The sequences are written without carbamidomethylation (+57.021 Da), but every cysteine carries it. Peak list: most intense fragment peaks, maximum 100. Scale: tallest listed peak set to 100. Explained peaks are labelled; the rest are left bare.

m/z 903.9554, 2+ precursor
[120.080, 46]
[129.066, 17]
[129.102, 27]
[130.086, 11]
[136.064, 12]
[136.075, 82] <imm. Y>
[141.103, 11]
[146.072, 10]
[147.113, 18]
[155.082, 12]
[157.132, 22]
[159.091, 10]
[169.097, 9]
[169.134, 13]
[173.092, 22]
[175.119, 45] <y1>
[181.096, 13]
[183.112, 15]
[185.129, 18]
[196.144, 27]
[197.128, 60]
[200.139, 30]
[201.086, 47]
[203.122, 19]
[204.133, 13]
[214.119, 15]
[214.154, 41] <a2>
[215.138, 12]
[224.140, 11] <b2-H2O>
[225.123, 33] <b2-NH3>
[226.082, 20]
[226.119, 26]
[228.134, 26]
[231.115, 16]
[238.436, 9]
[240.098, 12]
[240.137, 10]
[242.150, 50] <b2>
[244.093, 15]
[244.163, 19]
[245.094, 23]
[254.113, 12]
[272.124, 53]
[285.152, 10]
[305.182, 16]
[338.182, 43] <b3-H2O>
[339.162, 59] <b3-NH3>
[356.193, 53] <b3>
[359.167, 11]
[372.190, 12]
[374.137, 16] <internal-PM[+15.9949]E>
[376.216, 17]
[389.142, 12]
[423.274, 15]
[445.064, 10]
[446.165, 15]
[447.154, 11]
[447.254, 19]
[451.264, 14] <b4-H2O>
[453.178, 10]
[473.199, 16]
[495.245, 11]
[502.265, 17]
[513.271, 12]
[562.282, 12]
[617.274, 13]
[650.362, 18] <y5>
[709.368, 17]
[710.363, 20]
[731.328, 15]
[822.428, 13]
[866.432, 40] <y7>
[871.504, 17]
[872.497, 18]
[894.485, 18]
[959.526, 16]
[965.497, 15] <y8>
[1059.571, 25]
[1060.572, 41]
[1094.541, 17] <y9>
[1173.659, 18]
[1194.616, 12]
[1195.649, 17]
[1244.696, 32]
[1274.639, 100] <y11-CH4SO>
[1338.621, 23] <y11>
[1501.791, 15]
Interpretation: QINLPM[+15.9949]EVSEAIYQR
Certainty: 99%
PTMs: oxidation on M6
Share of listed intensity explained: 34%
Bonds covered: 8 of 14
Taxon: Proteus mirabilis
Neutral mass: 1805.896 Da
Order not shown by the fragments: Q1-I2, P5-M6, S9-E10, A11-Q14
Apparently also in the isolation window: EAAIQVSNVAIFNAATGK, charge 2, m/z 902.48; its peaks: y1 147.113, b2 201.086, y2 204.133, b3 272.124, y3 305.182, y4 376.216, y5 447.254

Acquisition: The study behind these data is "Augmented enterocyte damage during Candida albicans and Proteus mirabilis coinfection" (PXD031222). Species listed for the study: Candida albicans and Proteus mirabilis HI4320. Sample details: strain: HI4320; medium: KBM cell culture medium; treatment: none (unconditioned medium); time: 5 h. Peptides were generated by digestion with trypsin. Instrument = Q Exactive HF.